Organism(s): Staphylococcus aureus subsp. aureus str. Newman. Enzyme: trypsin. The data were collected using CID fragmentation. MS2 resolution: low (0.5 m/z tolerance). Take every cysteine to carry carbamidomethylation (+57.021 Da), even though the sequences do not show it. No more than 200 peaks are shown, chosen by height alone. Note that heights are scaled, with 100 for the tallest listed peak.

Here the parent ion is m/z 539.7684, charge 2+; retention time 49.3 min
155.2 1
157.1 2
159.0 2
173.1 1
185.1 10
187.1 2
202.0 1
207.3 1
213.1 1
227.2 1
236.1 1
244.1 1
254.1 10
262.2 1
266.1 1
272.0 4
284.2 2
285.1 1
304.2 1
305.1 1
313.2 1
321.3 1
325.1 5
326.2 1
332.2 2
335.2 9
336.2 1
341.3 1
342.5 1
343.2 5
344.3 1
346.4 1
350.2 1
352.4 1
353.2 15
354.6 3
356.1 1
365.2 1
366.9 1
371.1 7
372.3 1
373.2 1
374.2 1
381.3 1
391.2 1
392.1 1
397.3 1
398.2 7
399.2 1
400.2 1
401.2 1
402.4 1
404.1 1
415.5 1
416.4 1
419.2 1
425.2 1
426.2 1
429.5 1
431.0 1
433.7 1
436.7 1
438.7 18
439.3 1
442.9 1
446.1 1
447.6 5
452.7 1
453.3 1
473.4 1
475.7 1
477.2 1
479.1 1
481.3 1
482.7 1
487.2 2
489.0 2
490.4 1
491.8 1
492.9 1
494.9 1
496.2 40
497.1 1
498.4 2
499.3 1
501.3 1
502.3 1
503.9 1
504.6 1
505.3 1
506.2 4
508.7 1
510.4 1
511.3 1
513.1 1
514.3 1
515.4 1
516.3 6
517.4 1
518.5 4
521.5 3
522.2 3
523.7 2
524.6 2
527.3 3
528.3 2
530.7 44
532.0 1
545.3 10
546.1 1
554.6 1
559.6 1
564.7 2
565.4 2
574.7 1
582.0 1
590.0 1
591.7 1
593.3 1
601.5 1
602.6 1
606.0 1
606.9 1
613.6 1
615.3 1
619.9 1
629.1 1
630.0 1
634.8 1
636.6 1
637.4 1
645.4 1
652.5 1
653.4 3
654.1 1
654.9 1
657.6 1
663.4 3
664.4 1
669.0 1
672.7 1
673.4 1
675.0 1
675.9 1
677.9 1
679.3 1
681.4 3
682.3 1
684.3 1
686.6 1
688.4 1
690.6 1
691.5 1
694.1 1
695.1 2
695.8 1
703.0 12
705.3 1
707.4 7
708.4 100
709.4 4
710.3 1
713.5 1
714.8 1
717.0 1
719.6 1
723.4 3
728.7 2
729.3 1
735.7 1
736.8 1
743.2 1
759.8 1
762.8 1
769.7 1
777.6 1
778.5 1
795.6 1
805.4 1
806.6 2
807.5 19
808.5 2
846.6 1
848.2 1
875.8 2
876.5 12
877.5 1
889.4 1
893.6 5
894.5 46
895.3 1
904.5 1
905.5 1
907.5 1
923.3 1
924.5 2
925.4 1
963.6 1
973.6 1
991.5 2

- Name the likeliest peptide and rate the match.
  SPSVYFNEK(+8)
Estimated probability: 99%

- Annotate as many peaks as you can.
  284.2 y2, 398.2 y3, 545.3 y4, 708.4 y5, 354.6 y5^2, 807.5 y6, 894.5 y7, 496.2 y8^2, 185.1 b2, 272.0 b3, 371.1 b4, 681.4 b6, 924.5 b8, 527.3 y4-H2O, 438.7 y7-H2O^2, 254.1 b3-H2O, 353.2 b4-H2O, 516.3 b5-H2O, 663.4 b6-H2O, 157.1 a2, 343.2 a4, 506.2 a5, 653.4 a6, 530.7 precursor-H2O^2, 372.3 b4 iso1, 399.2 y3 iso1, 517.4 b5-H2O iso1, 546.1 y4 iso1, 664.4 b6-H2O iso1, 682.3 b6 iso1, 709.4 y5 iso1, 808.5 y6 iso1, 895.3 y7 iso1, 925.4 b8 iso1

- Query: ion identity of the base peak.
  Peak at m/z 708.4, assigned y5: the last 5 residues (YFNEK), charge 1+.

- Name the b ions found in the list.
  b2, b3, b4, b6 and b8.

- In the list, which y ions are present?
  y2, y3, y4, y5, y6, y7 and y8.